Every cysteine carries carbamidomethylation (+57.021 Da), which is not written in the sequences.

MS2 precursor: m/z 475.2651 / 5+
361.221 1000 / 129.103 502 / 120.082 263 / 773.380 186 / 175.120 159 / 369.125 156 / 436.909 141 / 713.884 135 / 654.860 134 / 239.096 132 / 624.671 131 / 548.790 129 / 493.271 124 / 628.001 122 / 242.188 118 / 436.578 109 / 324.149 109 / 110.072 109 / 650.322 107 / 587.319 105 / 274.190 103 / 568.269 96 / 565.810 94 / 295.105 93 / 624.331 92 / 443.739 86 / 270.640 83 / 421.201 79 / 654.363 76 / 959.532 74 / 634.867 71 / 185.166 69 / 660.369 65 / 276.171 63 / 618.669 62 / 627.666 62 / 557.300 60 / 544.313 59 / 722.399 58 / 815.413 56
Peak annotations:
y(1)	175.120
y(2)	274.190
y(3)	361.221
y(16)+++	587.319
b(2)	242.188
b(12)++	713.884
Ranking:
  LKLEESLREQAEKEGSALSVR: highly likely, 90%
Mods: none | Calculated mass: 2371.2707 Da | Explained intensity: 30% | Taxon: Homo sapiens

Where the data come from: This one is from Homo sapiens. Peptides were generated by digestion with trypsin. Fragmentation was done with HCD.